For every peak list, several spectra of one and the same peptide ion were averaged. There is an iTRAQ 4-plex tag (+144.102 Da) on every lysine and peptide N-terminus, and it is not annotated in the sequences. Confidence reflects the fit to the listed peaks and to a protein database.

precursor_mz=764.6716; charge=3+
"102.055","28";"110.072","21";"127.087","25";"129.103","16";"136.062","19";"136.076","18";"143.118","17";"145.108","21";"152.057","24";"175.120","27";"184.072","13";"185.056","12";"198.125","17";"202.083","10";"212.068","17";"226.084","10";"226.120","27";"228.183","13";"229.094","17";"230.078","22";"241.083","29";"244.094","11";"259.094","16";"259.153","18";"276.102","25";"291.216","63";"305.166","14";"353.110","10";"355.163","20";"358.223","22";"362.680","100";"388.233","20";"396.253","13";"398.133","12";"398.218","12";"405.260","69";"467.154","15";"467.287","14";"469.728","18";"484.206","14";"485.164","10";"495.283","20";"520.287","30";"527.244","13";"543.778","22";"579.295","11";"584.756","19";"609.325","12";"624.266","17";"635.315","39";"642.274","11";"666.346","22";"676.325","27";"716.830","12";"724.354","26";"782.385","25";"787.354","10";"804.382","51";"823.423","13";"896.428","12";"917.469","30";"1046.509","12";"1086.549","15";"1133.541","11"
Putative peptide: NVHNDVDDDNNNFDDNK (near certain)
PTMs: only the fixed ones
Chemical formula: C87[13C]6H138N28[15N]2O38
Calculated monoisotopic mass: 2290.9930 Da
Explained intensity: 47%
Bond coverage: 15 of 16
Peaks accounted for: 291.216 is y1; 405.260 is y2; 520.287 is y3; 635.315 is y4; 782.385 is y5; 896.428 is y6; 259.153 is b1; 358.223 is b2; 495.283 is b3; 609.325 is b4; 305.166 is b4(2+); 724.354 is b5; 362.680 is b5(2+); 823.423 is b6; 469.728 is b7(2+); 527.244 is b8(2+); 584.756 is b9(2+); 388.233 is y2-NH3; 467.287 is a3; 202.083 is int ND-CO; 229.094 is int NN; 230.078 is int ND; 110.072 is imm(H); 145.108 is cleaved tag

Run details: The sample material stems from Plasmodium falciparum. Fragmentation was carried out by HCD.